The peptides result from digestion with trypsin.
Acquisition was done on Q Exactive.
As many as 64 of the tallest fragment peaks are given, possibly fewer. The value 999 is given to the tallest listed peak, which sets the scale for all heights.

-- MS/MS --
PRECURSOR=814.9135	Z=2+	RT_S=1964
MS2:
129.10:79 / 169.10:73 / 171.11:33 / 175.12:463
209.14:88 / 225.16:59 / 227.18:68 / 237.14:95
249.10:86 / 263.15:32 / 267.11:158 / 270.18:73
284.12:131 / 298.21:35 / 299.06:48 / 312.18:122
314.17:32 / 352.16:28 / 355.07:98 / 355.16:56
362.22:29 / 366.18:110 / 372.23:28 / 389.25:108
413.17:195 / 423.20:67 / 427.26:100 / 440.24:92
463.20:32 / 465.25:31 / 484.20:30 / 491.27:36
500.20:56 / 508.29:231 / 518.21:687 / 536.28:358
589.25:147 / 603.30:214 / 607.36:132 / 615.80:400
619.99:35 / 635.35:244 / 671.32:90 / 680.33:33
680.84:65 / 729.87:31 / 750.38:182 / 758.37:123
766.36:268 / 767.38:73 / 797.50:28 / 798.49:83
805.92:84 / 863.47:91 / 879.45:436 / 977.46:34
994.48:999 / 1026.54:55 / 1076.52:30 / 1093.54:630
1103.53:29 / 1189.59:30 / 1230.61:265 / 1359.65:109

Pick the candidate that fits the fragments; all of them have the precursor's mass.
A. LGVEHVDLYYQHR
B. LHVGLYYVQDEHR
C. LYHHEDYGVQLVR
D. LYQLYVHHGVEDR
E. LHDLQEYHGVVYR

The answer is A.

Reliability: 99%
Annotation:
  171.11 b2
  175.12 y1
  209.14 HV-CO internal
  237.14 HV internal
  249.10 EH-H2O internal
  267.11 EH internal
  270.18 b3
  312.18 y2
  352.16 HVD internal
  366.18 VEH internal
  423.20 y3-NH3
  440.24 y3
  465.25 VEHV internal
  508.29 a5
  536.28 b5
  603.30 y4
  615.80 y9²⁺
  635.35 b6
  671.32 y10-H2O²⁺
  680.33 y10²⁺
  729.87 y11²⁺
  750.38 b7
  758.37 y12²⁺
  766.36 y5
  805.92 parent-H2O²⁺
  863.47 b8
  879.45 y6
  977.46 y7-NH3
  994.48 y7
  1026.54 b9
  1076.52 y8-NH3
  1093.54 y8
  1189.59 b10
  1230.61 y9
  1359.65 y10